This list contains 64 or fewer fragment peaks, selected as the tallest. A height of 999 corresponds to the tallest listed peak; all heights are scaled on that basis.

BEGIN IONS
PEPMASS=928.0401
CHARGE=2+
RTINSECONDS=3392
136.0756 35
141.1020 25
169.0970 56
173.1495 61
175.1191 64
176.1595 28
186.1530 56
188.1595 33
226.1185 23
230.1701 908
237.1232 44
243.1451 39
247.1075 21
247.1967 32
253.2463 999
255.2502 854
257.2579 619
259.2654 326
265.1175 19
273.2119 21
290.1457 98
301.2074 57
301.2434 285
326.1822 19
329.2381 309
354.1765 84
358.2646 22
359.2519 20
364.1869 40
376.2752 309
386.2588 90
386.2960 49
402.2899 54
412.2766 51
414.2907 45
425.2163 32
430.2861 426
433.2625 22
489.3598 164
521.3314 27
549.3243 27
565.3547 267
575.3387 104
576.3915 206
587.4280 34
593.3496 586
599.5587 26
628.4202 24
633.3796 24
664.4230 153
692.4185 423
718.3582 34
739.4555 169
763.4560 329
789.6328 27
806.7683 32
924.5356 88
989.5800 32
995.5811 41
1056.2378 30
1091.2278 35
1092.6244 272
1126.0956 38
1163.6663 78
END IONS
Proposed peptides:
  (+229.16)-VTYVAPAGQYSLK(+229.16): secure
Modifications: a TMT 6/10/11-plex tag on the N-terminus and a TMT 6/10/11-plex tag on K13 | Elemental formula: C81[13C]8H141N17[15N]2O23 | Calculated monoisotopic mass: 1854.0657 Da | Mass error: -0.0 ppm | Matched intensity: 59% | Protein match: V-type proton ATPase catalytic subunit A (KIW84_076861, A0A9D4VYX9) | Protein positions: 178-190
Identified fragments: immonium Y (136.0756); internal-AP-CO (141.1020); internal-AP (169.0970); internal-PAG (226.1185); cleaved tag (230.1701); internal-TY-CO (237.1232); internal-TY-H2O (247.1075); internal-TY (265.1175); a1 (301.2434); b1 (329.2381); internal-PAGQ (354.1765); y1-H2O (358.2646); y1-NH3 (359.2519); internal-TYV (364.1869); y1 (376.2752); a2 (402.2899); b2-H2O (412.2766); b2 (430.2861); y2 (489.3598); a3 (565.3547); b3-H2O (575.3387); y3 (576.3915); b3 (593.3496); a4 (664.4230); b4 (692.4185); y4 (739.4555); b5 (763.4560); y6 (924.5356); y7 (995.5811); y8 (1092.6244); y9 (1163.6663)

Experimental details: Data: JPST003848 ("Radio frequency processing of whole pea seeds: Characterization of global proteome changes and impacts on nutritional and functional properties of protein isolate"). In terms of species, the sample is from Lathyrus oleraceus subsp. oleraceus. Recorded for this sample: material: seed protein isolate. The peptides come from proteins digested with trypsin. Source instrument: Q Exactive.